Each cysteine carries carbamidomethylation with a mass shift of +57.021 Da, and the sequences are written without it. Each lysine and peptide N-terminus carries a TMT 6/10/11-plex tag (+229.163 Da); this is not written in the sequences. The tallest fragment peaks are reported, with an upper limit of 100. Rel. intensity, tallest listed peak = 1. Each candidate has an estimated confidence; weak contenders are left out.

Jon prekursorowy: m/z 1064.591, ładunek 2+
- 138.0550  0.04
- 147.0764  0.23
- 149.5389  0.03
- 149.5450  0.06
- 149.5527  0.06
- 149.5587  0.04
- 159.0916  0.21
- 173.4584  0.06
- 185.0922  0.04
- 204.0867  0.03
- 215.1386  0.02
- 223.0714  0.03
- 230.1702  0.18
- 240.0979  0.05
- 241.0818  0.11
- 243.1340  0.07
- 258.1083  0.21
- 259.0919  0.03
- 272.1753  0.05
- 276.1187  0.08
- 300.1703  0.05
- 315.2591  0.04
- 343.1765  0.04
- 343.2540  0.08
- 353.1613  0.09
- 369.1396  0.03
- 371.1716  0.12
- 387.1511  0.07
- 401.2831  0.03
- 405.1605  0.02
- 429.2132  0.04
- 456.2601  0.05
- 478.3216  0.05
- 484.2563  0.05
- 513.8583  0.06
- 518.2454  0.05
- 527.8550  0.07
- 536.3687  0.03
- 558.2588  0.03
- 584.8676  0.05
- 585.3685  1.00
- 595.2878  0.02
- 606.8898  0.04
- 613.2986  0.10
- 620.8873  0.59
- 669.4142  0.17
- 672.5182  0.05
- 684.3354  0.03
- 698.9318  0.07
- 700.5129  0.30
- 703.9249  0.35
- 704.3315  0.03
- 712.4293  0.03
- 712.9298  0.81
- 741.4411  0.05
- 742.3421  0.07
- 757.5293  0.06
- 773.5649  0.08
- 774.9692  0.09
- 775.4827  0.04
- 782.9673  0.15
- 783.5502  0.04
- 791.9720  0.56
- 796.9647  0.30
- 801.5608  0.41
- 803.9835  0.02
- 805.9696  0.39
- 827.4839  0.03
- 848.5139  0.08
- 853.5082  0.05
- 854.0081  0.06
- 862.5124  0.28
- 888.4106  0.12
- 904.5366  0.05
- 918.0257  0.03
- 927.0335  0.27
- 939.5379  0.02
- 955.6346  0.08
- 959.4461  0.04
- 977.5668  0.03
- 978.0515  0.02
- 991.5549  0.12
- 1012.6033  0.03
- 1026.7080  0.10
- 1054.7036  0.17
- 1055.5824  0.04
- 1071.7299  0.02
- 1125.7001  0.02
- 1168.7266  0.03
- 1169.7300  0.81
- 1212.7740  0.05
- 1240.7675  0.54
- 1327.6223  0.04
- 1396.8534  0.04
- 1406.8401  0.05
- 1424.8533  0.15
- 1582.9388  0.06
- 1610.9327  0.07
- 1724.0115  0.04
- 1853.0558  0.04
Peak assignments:
mz,ion
147.0764,y1
159.0916,immonium W
185.0922,internal PS
215.1386,internal LE-CO
230.1702,cleaved tag
243.1340,internal LE
258.1083,y2-H2O
259.0919,y2-NH3
272.1753,internal WL-CO
276.1187,y2
300.1703,internal WL
315.2591,a1
343.2540,b1
353.1613,internal PSW-H2O
371.1716,internal PSW
387.1511,y3-H2O
405.1605,y3
429.2132,internal WLE
484.2563,internal PSWL
518.2454,y4
558.2588,internal WLEE
585.3685,b7^2
613.2986,internal PSWLE
620.8873,b8^2
669.4142,b9^2
672.5182,a2
700.5129,b2
703.9249,b10-H2O^2
704.3315,y5
712.9298,b10^2
742.3421,internal PSWLEE
773.5649,a3
783.5502,b3-H2O
796.9647,b11-H2O^2
801.5608,b3
805.9696,b11^2
853.5082,b12-H2O^2
854.0081,b12-H2O^2 iso1
862.5124,b12^2
888.4106,y7
918.0257,b13-H2O^2
927.0335,b13^2
955.6346,b5
959.4461,y8
991.5549,b14^2
1026.7080,a6
1054.7036,b6
1055.5824,precursor-H2O^2
1169.7300,b7
1212.7740,a8
1240.7675,b8
1327.6223,y12
1396.8534,a10
1406.8401,b10-H2O
1424.8533,b10
1582.9388,a11
1610.9327,b11
1724.0115,b12
1853.0558,b13
Ranked matches:
* LKTPGVDAPSWLEEQ - 99%
Modifications: only the fixed ones
Formula: C91[13C]8H156N20[15N]2O29
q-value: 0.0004
Measured neutral mass: 2127.167 Da

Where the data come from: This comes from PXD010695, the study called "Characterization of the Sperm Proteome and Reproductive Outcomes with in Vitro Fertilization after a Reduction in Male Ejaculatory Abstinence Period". Sample source (organism): Homo sapiens. Sample details: material: sperm from semen; clinical group: normal. enzyme=trypsin. Acquisition details: instrument Orbitrap Fusion, fragmentation HCD.